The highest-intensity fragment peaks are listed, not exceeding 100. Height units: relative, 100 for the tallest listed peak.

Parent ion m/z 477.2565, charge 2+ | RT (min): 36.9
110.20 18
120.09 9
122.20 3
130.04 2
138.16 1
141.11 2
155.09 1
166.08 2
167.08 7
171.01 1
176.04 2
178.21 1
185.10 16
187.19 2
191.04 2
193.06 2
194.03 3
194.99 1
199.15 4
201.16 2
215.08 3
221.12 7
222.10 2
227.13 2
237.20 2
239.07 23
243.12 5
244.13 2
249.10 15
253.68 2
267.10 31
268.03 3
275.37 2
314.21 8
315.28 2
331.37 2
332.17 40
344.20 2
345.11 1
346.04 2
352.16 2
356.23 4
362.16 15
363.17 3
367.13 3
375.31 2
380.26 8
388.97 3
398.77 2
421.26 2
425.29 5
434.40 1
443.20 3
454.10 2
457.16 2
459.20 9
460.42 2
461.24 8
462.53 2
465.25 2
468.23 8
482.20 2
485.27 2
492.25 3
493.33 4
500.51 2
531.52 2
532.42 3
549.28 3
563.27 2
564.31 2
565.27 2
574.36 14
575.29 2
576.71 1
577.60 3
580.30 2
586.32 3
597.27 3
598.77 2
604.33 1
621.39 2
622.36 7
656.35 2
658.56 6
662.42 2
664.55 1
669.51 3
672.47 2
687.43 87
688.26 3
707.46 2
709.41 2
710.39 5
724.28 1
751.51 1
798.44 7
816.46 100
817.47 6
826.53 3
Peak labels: y_1 +R[Label:13C(6)15N(4)] at 185.10 | y_2 +F at 332.17 | y_3 +E at 461.24 | y_4 +I at 574.36 | y_5 +L at 687.43 | y_6 +E at 816.46 | b_2 +HE at 267.10 | b_3 +L at 380.26 | b_4 +I at 493.33 | b_5 +E at 622.36 | y_2-H2O at 314.21 | y_3-H2O at 443.20 | y_5-H2O at 669.51 | y_6-H2O at 798.44 | b_2-H2O at 249.10 | b_3-H2O at 362.16 | a_2 at 239.07 | a_3 at 352.16 | a_4 at 465.25 | prec-H2O++ at 468.23 | F immonium at 120.09 | b_3-H2O isotope at 363.17 | y_4 isotope at 575.29 | y_5 isotope at 688.26 | y_6 isotope at 817.47
Proposed peptides:
  HELIEFR[Label:13C(6)15N(4)] [confident]
PTMs: a heavy SILAC label on R7
Elemental formula: C37[13C]6H66N8[15N]4O12
Intensity explained: 68%
Bond coverage: 6 of 6
From protein: Clathrin heavy chain 1 (CLTC, Q00610)
Protein positions: 1502-1508

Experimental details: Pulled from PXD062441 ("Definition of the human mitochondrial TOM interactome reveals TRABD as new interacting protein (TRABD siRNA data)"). Source species: Homo sapiens. The study maps the human mitochondrial TOM complex interactome and identifies TRABD as a new interactor. In this dataset, HEK293 cells were treated with TRABD siRNA or non-targeting siRNA, SILAC labelled, and lysates were mixed to measure the effect of TRABD knockdown on the cellular proteome, in four biological replicates with a label switch. The sample: strain: HEK293 Flp-In T-REx; material: whole cell lysate; medium: SILAC DMEM high glucose with 10% dialyzed FBS; time: 72 h after siRNA transfection; silac mix: TRABD siRNA versus non-targeting siRNA. Proteolytic enzyme: trypsin. Acquisition details: instrument Orbitrap Ascend, fragmentation HCD. MS2 resolution: low (0.5 m/z tolerance).